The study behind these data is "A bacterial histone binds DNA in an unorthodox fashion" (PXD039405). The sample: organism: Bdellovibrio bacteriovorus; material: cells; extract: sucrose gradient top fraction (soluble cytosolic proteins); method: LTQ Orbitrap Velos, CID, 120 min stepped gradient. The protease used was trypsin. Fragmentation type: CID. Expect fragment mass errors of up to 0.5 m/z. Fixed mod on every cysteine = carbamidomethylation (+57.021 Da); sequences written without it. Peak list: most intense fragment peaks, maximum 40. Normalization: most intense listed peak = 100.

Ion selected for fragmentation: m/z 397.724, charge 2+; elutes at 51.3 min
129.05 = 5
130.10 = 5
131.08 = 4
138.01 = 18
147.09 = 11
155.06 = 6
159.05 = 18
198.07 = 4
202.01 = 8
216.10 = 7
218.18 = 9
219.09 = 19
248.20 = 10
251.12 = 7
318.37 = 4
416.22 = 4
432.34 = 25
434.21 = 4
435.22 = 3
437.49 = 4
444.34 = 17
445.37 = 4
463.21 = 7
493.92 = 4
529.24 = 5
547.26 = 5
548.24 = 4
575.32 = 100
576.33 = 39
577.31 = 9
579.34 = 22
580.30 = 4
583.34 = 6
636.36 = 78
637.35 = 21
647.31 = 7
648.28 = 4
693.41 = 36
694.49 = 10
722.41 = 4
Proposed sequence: TGGFAITK (99%)
Chemical formula: C36H59N9O11; Calculated monoisotopic mass: 793.4334 Da; Cleavages seen: 7 of 7; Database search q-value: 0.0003; Protein match: Cyclic nucleotide-binding domain-containing protein (Bd2098, Q6MLB6); Organism: Bdellovibrio bacteriovorus; Residues whose order the peaks leave open: none
Marked peaks: y1 (147.09), y2 (248.20), y4 (432.34), y5 (579.34), y6 (636.36), y7 (693.41), b2 (159.05), b3 (216.10), b5 (434.21), b6 (547.26), b7 (648.28), y1-H2O (129.05), b3-H2O (198.07), b5-H2O (416.22), b6-H2O (529.24), y5 iso1 (580.30), y6 iso1 (637.35), y7 iso1 (694.49)